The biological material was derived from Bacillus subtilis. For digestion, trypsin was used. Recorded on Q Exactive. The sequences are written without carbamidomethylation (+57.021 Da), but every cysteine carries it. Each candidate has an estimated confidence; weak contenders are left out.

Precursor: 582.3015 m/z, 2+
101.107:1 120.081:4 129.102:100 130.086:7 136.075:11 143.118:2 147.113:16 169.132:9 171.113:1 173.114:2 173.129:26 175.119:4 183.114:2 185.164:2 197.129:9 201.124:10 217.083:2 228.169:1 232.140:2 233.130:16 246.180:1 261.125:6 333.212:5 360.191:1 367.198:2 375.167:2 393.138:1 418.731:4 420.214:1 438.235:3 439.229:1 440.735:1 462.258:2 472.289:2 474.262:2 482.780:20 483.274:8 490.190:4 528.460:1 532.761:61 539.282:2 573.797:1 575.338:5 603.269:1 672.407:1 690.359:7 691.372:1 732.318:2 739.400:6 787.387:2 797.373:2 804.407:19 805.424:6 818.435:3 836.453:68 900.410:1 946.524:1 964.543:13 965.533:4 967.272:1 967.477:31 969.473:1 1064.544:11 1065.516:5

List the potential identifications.
VPYNDLESVK
ID confidence: confident, 99%

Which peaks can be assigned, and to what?
m/z 147.11: y1 +K
m/z 246.18: y2 +V
m/z 333.21: y3 +S
m/z 462.26: y4 +E
m/z 575.34: y5 +L
m/z 690.36: y6 +D
m/z 804.41: y7 +N
m/z 967.48: y8 +Y
m/z 1064.54: y9 +P
m/z 532.76: y9^2
m/z 197.13: b2 +VP
m/z 360.19: b3 +Y
m/z 129.10: y1-H2O
m/z 130.09: y1-NH3
m/z 228.17: y2-H2O
m/z 787.39: y7-NH3
m/z 900.41: b8-H2O
m/z 169.13: a2
m/z 573.80: precursor-NH3^2
m/z 375.17: int(PYN)
m/z 393.14: int(YND)
m/z 490.19: int(PYND)
m/z 732.32: int(PYNDLE)
m/z 101.11: Imm-K
m/z 136.08: Imm-Y

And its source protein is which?
Glutamate-1-semialdehyde 2,1-aminomutase (hemL, P30949), residues 182 to 191.

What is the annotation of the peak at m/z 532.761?
At m/z 532.761 the ion is y9^2, which denotes the last 9 residues (PYNDLESVK), charge 2+.

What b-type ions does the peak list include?
b2 and b3.